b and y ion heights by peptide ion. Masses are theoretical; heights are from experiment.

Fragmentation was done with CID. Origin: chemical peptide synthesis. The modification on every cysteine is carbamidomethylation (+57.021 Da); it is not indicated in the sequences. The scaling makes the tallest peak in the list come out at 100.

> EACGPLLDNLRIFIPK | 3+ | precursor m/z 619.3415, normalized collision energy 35
peak 244.166 / 4.0 (y2)
peak 309.205 / 8.0 (y5++)
peak 361.118 / 1.0 (b3)
peak 500.819 / 8.0 (y8++)
peak 558.332 / 25.0 (y9++)
peak 671.416 / 4.0 (y11++)
peak 719.943 / 67.0 (y12++)
peak 741.360 / 1.0 (b7)
peak 748.453 / 100.0 (y13++)
peak 828.469 / 18.0 (y14++)
peak 856.387 / 1.0 (b8)

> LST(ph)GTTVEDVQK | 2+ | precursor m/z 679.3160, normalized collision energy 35
peak 201.123 / 4.0 (b2)
peak 275.171 / 8.0 (y2)
peak 359.193 / 1.0 (y6++)
peak 374.240 / 23.0 (y3)
peak 382.137 / 24.0 (b3)
peak 439.159 / 3.0 (b4)
peak 489.267 / 51.0 (y4)
peak 540.207 / 27.0 (b5)
peak 579.258 / 6.0 (y10++)
peak 618.309 / 100.0 (y5)
peak 622.774 / 33.0 (y11++)
peak 641.254 / 7.0 (b6)
peak 717.378 / 50.0 (y6)
peak 740.323 / 6.0 (b7)
peak 818.425 / 93.0 (y7)
peak 869.365 / 8.0 (b8)
peak 919.473 / 18.0 (y8)
peak 976.495 / 64.0 (y9)
peak 984.392 / 14.0 (b9)
peak 1083.461 / 3.0 (b10)
peak 1157.509 / 6.0 (y10)
peak 1211.519 / 11.0 (b11)
peak 1244.541 / 1.0 (y11)

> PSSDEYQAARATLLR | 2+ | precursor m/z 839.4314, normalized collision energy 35
peak 288.203 / 2.4 (y2)
peak 387.151 / 3.6 (b4)
peak 401.287 / 3.6 (y3)
peak 500.307 / 3.6 (y9++)
peak 502.335 / 3.6 (y4)
peak 516.194 / 3.6 (b5)
peak 553.249 / 2.4 (b10++)
peak 573.372 / 9.6 (y5)
peak 581.838 / 36.1 (y10++)
peak 588.768 / 1.2 (b11++)
peak 639.291 / 7.2 (b12++)
peak 646.359 / 100.0 (y11++)
peak 679.257 / 3.6 (b6)
peak 695.833 / 6.0 (b13++)
peak 703.873 / 7.2 (y12++)
peak 729.473 / 3.6 (y6)
peak 747.389 / 10.8 (y13++)
peak 752.376 / 3.6 (b14++)
peak 790.905 / 8.4 (y14++)
peak 800.510 / 4.8 (y7)
peak 807.316 / 41.0 (b7)
peak 871.547 / 2.4 (y8)
peak 878.353 / 2.4 (b8)
peak 949.390 / 2.4 (b9)
peak 1105.491 / 6.0 (b10)
peak 1162.669 / 3.6 (y10)
peak 1176.528 / 3.6 (b11)
peak 1277.576 / 2.4 (b12)
peak 1291.712 / 1.2 (y11)
peak 1390.660 / 7.2 (b13)
peak 1503.744 / 15.7 (b14)

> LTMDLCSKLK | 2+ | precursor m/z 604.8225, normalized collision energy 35
peak 215.139 / 10.0 (b2)
peak 260.197 / 6.0 (y2)
peak 374.723 / 6.0 (y6++)
peak 388.292 / 4.0 (y3)
peak 432.236 / 5.0 (y7++)
peak 461.206 / 15.0 (b4)
peak 475.324 / 14.0 (y4)
peak 497.757 / 100.0 (y8++)
peak 531.770 / 4.0 (b9++)
peak 548.280 / 92.0 (y9++)
peak 574.291 / 11.0 (b5)
peak 635.354 / 38.0 (y5)
peak 734.321 / 3.0 (b6)
peak 748.439 / 43.0 (y6)
peak 821.353 / 2.0 (b7)
peak 863.466 / 54.0 (y7)
peak 949.448 / 11.0 (b8)
peak 994.506 / 70.0 (y8)
peak 1062.532 / 28.0 (b9)
peak 1095.554 / 8.0 (y9)